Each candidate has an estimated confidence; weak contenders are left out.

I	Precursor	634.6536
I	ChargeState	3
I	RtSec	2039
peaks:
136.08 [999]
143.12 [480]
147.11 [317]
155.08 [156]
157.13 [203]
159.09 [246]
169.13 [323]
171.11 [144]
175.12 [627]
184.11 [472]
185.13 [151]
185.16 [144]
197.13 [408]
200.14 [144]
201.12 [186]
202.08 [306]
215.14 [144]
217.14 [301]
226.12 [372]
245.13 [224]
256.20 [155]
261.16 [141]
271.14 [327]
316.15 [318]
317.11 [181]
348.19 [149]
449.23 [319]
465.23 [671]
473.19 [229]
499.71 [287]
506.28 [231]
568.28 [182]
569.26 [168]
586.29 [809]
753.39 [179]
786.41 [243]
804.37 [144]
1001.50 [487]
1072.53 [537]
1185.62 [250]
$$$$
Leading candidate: (cam)-VNSDLMLASQTVHTSNK
Assignment confidence: 70%
Fragment ions:
147.11,y1
261.16,y2
271.14,b2
316.15,internal SDL
317.11,internal NSD
348.19,y3
449.23,y4
473.19,b4
786.41,y7
1001.50,y9
1072.53,y10
1185.62,y11

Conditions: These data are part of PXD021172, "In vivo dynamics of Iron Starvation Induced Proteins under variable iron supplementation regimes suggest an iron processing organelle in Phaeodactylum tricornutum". The sample under study is from Phaeodactylum tricornutum. Conditions of this sample: material: cells. The digestion used trypsin. Data acquired on Q Exactive Plus.